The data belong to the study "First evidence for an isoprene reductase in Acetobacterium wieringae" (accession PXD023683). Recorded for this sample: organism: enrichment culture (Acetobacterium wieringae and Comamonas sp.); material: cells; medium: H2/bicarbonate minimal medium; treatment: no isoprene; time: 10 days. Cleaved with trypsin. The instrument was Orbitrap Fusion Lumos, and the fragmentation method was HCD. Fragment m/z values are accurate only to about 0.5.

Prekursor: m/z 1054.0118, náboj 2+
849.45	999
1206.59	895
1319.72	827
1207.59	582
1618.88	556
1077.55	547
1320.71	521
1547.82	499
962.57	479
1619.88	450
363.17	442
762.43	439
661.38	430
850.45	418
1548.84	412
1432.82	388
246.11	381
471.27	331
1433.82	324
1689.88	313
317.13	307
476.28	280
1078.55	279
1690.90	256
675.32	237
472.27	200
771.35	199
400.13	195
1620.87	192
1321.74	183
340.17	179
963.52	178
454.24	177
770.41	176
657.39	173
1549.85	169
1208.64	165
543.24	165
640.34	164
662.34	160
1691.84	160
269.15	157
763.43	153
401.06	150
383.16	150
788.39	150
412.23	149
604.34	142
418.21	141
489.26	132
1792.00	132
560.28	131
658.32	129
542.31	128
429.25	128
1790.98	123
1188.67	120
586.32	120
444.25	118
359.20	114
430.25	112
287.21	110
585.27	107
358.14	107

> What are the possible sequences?
1. MNATAADLLEDISTGQISEK, probability 99%

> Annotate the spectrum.
b2 246.11, b3 317.13, y3 363.17, b4-H2O 400.13, b4 418.21, b5-H2O 471.27, y4 476.28, b5 489.26, b6-H2O 542.31, b6-NH3 543.24, b6 560.28, y5-H2O 586.32, y5 604.34, b7-H2O 657.39, y6 661.38, y6 isotope 662.34, b7 675.32, y7 762.43, y7 isotope 763.43, b8-H2O 770.41, b8-NH3 771.35, b8 788.39, y8 849.45, y8 isotope 850.45, y9 962.57, y9 isotope 963.52, y10 1077.55, y10 isotope 1078.55, y11-H2O 1188.67, y11 1206.59, y11 isotope 1207.59, y12 1319.72, y12 isotope 1320.71, y13 1432.82, y13 isotope 1433.82, y14 1547.82, y14 isotope 1548.84, y15 1618.88, y15 isotope 1619.88, y16 1689.88, y16 isotope 1690.90, y17 1790.98, y17 isotope 1792.00

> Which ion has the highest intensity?
Assignment for m/z 849.45: y8, i.e. the last 8 residues (STGQISEK), charge 1+.

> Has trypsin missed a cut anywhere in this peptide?
No missed sites.

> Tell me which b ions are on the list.
b2, b3, b4, b5, b6, b7 and b8.

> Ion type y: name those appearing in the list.
y3, y4, y5, y6, y7, y8, y9, y10, y11, y12, y13, y14, y15, y16 and y17.